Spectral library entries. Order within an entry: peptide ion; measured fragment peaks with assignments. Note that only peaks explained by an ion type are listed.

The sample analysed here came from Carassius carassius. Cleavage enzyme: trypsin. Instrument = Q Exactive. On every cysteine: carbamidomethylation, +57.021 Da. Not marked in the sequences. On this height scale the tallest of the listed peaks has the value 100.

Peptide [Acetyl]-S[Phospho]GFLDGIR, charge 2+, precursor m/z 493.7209
169.061 59 b2-98
175.119 6 y1
316.129 47 b3-98
345.224 54 y3
460.252 85 y4
573.333 100 y5
720.403 21 y6
Match confidence: 99%